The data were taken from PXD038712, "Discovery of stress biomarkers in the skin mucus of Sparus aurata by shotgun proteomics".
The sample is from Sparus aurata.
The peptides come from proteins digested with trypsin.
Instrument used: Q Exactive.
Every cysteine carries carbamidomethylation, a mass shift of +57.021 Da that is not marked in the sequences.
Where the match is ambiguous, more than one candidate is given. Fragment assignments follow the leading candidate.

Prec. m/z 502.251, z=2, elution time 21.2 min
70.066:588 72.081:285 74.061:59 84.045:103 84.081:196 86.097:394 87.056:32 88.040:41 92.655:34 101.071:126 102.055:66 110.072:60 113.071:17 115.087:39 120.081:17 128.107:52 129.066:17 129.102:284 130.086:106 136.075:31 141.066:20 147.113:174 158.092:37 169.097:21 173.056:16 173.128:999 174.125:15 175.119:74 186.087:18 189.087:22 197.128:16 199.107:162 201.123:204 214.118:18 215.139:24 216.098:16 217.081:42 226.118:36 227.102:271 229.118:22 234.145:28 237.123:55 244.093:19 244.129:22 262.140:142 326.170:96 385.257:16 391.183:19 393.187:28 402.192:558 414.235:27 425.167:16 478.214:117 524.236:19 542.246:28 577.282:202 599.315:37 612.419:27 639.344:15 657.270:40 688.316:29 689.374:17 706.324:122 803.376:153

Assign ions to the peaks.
{"147.113": "y1 +K", "262.140": "y2 +D", "391.183": "y3 +E", "478.214": "y4 +S", "577.282": "y5 +V", "706.324": "y6 +E", "803.376": "y7 +P", "402.192": "y7^2+", "201.123": "b2 +TV", "129.102": "y1-18", "130.086": "y1-17", "244.129": "y2-18", "688.316": "y6-18", "393.187": "y7-18^2+", "74.061": "a1", "173.128": "a2", "189.087": "internal-SE-28", "197.128": "internal-VP", "199.107": "internal-PE-28", "217.081": "internal-SE", "227.102": "internal-PE", "229.118": "internal-EV", "326.170": "internal-VPE", "542.246": "internal-PEVSE", "657.270": "internal-PEVSED", "70.066": "imm. P", "72.081": "imm. V", "84.045": "imm. E-18", "84.081": "imm. K-17", "88.040": "imm. D", "102.055": "imm. E"}

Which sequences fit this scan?
TVPEVSEDK
P(correct): 0.99

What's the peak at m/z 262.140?
m/z 262.140 represents y2, namely the last 2 residues (DK), charge 1+.

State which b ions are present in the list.
b2.

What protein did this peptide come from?
Desmoplakin b (LOC115591463, A0A671W225), residues 3191 to 3199.

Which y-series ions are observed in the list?
y1, y2, y3, y4, y5, y6 and y7.